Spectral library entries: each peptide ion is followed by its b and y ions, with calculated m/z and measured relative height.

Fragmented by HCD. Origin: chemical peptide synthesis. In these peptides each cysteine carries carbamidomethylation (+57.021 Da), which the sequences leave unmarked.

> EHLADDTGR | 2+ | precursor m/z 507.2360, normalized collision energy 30
(175.119,182) y1,(267.109,707) b2,(333.188,287) y3,(380.193,282) b3,(442.715,365) y8²⁺,
(448.215,127) y4,(563.242,272) y5,(634.279,929) y6,(747.363,999) y7

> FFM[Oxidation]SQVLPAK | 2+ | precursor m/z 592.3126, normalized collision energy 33
(147.113,391) y1,(218.150,110) y2,(295.144,171) b2,(315.203,999) y3,(428.287,210) y4,
(442.180,107) b3,(518.778,108) y9²⁺,(742.446,495) y7,(756.339,60) b6,(889.481,295) y8

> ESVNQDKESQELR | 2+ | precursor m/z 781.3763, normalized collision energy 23
(175.119,304) y1,(288.203,944) y2,(417.246,107) y3,(430.193,78) b4,(545.304,94) y4,
(558.252,216) b5,(566.783,54) y9²⁺,(623.805,999) y10²⁺,(632.336,540) y5,(673.279,273) b6,
(673.339,274) y11²⁺,(716.855,811) y12²⁺,(761.379,459) y6,(801.374,100) b7,(889.474,627) y7,
(930.416,249) b8,(1004.501,503) y8,(1132.559,179) y9,(1246.602,210) y10,(1274.550,504) b11

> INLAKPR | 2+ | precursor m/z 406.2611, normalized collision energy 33
(175.119,121) y1,(228.134,679) b2,(236.156,24) y4²⁺,(272.172,292) y2,(292.698,216) y5²⁺,
(349.719,433) y6²⁺,(400.267,294) y3,(412.255,14) b4,(471.304,999) y4,(584.388,855) y5,
(698.431,737) y6

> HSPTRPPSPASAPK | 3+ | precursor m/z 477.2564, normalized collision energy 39
(147.113,384) y1,(212.103,98) b4²⁺,(225.098,948) b2,(244.166,999) y2,(315.203,65) y3,
(402.235,99) y4,(426.235,39) y9²⁺,(430.722,49) b8²⁺,(558.283,171) b11²⁺,(570.325,47) y6,
(593.802,90) b12²⁺,(603.336,285) y12²⁺,(646.852,188) y13²⁺,(851.462,117) y9

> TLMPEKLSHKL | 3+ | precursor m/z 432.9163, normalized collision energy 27
(132.102,126) y1,(215.139,350) b2,(260.197,71) y2,(346.180,15) b3,(363.237,19) y6²⁺,
(397.256,23) y3,(427.758,17) y7²⁺,(476.285,842) y8²⁺,(484.288,48) y4,(541.805,999) y9²⁺,
(597.372,52) y5,(598.347,78) y10²⁺,(725.467,72) y6,(854.509,47) y7,(951.562,135) y8

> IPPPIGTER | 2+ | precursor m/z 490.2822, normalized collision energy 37
(175.119,87) y1,(211.144,145) b2,(304.162,6) y2,(308.197,25) b3,(336.687,231) y6²⁺,
(385.214,750) y7²⁺,(405.209,8) y3,(433.740,154) y8²⁺,(462.231,143) y4,(575.315,100) y5,
(672.367,606) y6,(769.420,999) y7,(866.473,58) y8

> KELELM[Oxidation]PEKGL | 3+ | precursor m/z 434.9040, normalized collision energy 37
(132.102,225) y1,(189.123,82) y2,(258.145,277) b2,(272.160,140) y5²⁺,(317.218,999) y3,
(371.229,350) b3,(446.261,197) y4,(500.271,654) b4,(543.314,819) y5,(613.356,770) b5

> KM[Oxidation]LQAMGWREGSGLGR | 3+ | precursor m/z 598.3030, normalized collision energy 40
(175.119,999) y1,(195.114,287) b3²⁺,(232.140,88) y2,(276.138,67) b2,(402.246,67) y4,
(489.278,52) y5,(509.265,58) y9²⁺,(537.776,159) y10²⁺,(546.299,293) y6,(603.296,294) y11²⁺,
(638.814,378) y12²⁺,(675.342,258) y7,(702.844,449) y13²⁺,(759.386,965) y14²⁺

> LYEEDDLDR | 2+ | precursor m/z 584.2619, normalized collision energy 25
(175.119,56) y1,(277.155,426) b2,(290.146,57) y2,(403.230,67) y3,(406.197,62) b3,
(518.257,83) y4,(527.720,153) y8²⁺,(633.284,148) y5,(762.326,304) y6,(891.369,999) y7,
(1054.432,178) y8

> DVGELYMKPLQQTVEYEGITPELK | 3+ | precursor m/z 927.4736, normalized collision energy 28
(147.113,326) y1,(260.197,201) y2,(272.124,203) b3,(401.167,359) b4,(486.292,891) y4,
(514.251,429) b5,(587.340,676) y5,(701.855,214) b12²⁺,(752.379,236) b13²⁺,(757.445,756) y7,
(808.355,312) b7,(886.488,588) y8,(922.986,220) y16²⁺,(987.033,407) y17²⁺,(1049.551,888) y9,
(1052.553,276) y18²⁺,(1134.085,338) y19²⁺,(1178.594,999) y10,(1190.627,229) y20²⁺,(1277.662,286) y11,
(1283.659,490) y22²⁺,(1378.710,270) y12

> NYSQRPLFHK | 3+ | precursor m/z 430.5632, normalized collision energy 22
(147.113,53) y1,(278.114,95) b2,(430.225,74) b7²⁺,(431.240,167) y3,(463.272,131) y7²⁺,
(506.788,999) y8²⁺,(544.324,17) y4,(588.320,266) y9²⁺,(641.377,39) y5